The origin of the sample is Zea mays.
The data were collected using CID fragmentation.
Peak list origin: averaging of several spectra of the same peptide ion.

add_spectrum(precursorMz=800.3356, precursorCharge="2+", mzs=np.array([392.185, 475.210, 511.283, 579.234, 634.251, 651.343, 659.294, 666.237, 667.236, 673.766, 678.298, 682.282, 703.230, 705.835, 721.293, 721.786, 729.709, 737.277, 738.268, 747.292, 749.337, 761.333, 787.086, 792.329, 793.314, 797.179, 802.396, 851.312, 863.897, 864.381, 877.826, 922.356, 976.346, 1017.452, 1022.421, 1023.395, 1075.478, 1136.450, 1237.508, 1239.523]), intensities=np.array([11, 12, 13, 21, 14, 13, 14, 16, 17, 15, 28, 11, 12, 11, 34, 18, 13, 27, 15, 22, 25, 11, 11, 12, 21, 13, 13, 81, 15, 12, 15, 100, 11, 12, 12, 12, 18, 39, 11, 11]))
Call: ASGFTDVANAC[+57.0215]C[+57.0215]GGGR, 99%
PTMs: carbamidomethylation on C11 and carbamidomethylation on C12; Intensity explained: 52%; Cleavages seen: 8 of 15
Explained peaks:
- b6, 579.234
- y6, 666.237
- b7, 678.298
- y14²⁺, 721.293
- y14²⁺ iso1, 721.786
- y7, 737.277
- y7 iso1, 738.268
- b8, 749.337
- y8, 851.312
- y9, 922.356
- y11, 1136.450
- y12, 1237.508